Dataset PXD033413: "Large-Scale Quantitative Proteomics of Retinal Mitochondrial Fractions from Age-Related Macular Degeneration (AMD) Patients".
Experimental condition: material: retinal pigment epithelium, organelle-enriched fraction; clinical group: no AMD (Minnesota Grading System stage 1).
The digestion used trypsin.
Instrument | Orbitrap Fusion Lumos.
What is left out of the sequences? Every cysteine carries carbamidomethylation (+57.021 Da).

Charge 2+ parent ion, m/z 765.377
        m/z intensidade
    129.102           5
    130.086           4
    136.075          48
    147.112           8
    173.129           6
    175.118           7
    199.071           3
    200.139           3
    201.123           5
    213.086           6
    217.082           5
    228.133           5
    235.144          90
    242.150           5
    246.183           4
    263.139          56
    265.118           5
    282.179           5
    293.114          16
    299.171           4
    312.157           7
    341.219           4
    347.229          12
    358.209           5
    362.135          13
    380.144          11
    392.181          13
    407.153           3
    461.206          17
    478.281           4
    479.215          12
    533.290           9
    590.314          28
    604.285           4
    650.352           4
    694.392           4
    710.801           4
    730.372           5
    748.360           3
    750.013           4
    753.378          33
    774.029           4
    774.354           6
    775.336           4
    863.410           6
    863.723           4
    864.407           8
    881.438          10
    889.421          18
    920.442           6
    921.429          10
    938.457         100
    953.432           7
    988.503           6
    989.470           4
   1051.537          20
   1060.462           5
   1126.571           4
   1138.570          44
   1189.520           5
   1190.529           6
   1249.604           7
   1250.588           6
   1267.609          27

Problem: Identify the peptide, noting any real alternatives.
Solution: VYESIGQYGGETVK - almost certain, 99%

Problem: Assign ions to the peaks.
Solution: y9+ (938.457); a2+ (235.144); b2+ (263.139); imm Y (136.075); y11+ (1138.570); y7+ (753.378); y6+ (590.314); y12+ (1267.609); y10+ (1051.537); b4-H2O+ (461.206); int(YE) (293.114); int(YES-H2O) (362.135); b3+ (392.181); b4+ (479.215); y3+ (347.229); int(YES) (380.144); y8+ (881.438); y9-NH3+ (921.429); y5+ (533.290); y8-NH3+ (864.407); y1+ (147.112); y12-H2O+ (1249.604); int(SI-CO) (173.129); y9-H2O+ (920.442); y12-NH3+ (1250.588); y1-H2O+ (129.102); int(SI) (201.123); int(YE-CO) (265.118); int(ES) (217.082); y1-NH3+ (130.086); int(IGQ) (299.171); y2+ (246.183); int(ES-H2O) (199.071); int(YGGE) (407.153)

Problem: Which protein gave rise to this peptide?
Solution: Protein PALS1 (PALS1, Q8N3R9), residues 242 to 255.